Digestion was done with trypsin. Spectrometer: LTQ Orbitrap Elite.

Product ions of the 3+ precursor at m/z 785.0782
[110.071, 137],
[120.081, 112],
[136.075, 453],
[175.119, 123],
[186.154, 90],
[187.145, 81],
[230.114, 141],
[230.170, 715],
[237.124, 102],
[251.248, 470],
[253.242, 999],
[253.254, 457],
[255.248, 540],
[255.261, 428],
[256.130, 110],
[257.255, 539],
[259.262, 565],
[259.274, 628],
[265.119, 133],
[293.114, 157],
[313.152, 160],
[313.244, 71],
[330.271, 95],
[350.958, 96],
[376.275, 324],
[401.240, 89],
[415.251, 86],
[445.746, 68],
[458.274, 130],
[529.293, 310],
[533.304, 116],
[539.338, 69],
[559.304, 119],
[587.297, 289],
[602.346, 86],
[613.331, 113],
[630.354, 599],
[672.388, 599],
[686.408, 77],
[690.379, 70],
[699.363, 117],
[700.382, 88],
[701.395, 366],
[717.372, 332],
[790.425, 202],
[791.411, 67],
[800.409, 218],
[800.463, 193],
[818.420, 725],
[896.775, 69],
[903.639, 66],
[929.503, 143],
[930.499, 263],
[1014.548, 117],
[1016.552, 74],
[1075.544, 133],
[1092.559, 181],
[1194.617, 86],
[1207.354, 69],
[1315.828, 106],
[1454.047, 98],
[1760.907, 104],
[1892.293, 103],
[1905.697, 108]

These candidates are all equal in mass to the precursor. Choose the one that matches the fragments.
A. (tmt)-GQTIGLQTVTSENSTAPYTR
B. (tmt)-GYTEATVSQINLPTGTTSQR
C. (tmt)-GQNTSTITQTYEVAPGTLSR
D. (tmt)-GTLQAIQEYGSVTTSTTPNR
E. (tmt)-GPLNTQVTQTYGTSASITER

(C)
How many b and y ions does each candidate match? 3 for A, 1 for B, 11 for C, 1 for D and 1 for E.

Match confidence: 99%
Peak annotations: 175.119 y_1; 533.304 y_5; 630.354 y_6; 701.395 y_7; 800.463 y_8; 929.503 y_9; 1092.559 y_10; 415.251 b_2; 529.293 b_3; 717.372 b_5; 818.420 b_6; 458.274 y_4-18; 613.331 y_6-17; 1075.544 y_10-17; 699.363 b_5-18; 800.409 b_6-18; 1014.548 b_8-18; 790.425 a_6; 256.130 int. PGT; 136.075 immonium Y; 230.170 tag ion